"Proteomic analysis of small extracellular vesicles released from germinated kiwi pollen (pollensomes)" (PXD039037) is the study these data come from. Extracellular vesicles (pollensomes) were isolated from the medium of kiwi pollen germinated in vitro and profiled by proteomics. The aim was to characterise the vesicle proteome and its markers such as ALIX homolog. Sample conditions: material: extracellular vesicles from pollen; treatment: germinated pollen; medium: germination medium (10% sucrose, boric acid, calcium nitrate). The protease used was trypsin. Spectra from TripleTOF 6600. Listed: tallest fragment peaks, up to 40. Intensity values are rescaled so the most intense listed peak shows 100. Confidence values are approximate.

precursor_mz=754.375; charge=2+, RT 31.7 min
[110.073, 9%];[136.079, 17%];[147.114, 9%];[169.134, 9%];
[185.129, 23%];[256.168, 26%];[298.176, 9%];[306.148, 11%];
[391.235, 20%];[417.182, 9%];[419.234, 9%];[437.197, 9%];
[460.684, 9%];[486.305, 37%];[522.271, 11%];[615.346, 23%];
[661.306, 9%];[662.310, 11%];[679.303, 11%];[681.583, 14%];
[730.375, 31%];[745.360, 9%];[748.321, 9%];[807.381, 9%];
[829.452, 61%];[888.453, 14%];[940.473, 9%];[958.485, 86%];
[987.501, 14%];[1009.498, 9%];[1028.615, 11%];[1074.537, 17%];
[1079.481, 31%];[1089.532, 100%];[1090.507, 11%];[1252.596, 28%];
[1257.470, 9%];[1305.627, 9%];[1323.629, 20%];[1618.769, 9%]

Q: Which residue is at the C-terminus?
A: R = arginine.

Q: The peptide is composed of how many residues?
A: The peptide is 13 residues long.

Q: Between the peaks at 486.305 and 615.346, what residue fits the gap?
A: Subtraction gives 129.041, which matches the residue mass of glutamate (E) (129.043).

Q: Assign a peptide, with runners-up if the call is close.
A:
1. LAAYMEVDEPTLR, 99%

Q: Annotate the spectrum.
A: 486.305 (y4), 615.346 (y5), 730.375 (y6), 829.452 (y7), 958.485 (y8), 1089.532 (y9), 1252.596 (y10), 1323.629 (y11), 662.310 (y11++), 185.129 (b2), 256.168 (b3), 419.234 (b4), 679.303 (b6), 940.473 (y8-H2O), 1305.627 (y11-H2O), 661.306 (b6-H2O), 391.235 (a4), 745.360 (prec-H2O++), 306.148 (int AAY)

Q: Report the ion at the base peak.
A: It is y9 at m/z 1089.532: the last 9 residues (MEVDEPTLR), charge 1+.

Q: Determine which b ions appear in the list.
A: b2, b3, b4 and b6.

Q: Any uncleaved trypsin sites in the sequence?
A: No.

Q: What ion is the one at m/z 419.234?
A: Peak at m/z 419.234, assigned b4: the first 4 residues (LAAY), charge 1+.